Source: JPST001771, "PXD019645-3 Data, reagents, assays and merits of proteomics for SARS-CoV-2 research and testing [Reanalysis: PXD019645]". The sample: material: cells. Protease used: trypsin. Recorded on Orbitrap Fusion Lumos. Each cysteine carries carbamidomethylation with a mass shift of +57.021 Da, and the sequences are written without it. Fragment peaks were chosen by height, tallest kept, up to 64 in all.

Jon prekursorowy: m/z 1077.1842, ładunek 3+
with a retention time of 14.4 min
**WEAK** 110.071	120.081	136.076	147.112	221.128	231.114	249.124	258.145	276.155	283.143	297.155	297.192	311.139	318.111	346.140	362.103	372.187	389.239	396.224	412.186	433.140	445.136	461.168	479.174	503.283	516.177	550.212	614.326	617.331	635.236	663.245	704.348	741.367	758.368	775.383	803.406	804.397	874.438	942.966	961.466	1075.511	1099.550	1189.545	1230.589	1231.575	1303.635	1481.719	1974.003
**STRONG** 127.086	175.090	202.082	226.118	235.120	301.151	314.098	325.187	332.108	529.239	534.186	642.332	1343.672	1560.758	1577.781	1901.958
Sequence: AMDDTFYLSNVAPQVPHLNQNAWNNLEK (99%)
Formula: C143H213N39O45S
Share of listed intensity explained: 58%
Bond coverage: 14 of 27
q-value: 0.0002
Order not fixed by the main ion series: A1-D3, F6-A12, P13-V15, P16-H17, N19-N21
Peak annotations:
  147.112 y1 +K
  276.155 y2 +E
  389.239 y3 +L
  503.283 y4 +N
  617.331 y5 +N
  803.406 y6 +W
  874.438 y7 +A
  1230.589 y10 +NQN
  1343.672 y11 +L
  1577.781 y13 +PH
  1901.958 y16 +PQV
  318.111 b3 +AMD
  433.140 b4 +D
  534.186 b5 +T
  258.145 y2-H2O
  1560.758 y13-NH3
  942.966 y16-NH3++
  516.177 b5-H2O
  663.245 b6-H2O
  175.090 a2
  297.155 int(APQ)
  301.151 int(SNV)
  314.098 int(DDT-H2O)
  325.187 int(PQV)
  332.108 int(DDT)
  362.103 int(MDD)
  372.187 int(SNVA)
  396.224 int(VAPQ)
  412.186 int(TFY)
  479.174 int(DDTF)
  704.348 int(PHLNQN)
  110.071 Imm-H
  120.081 Imm-F
  136.076 Imm-Y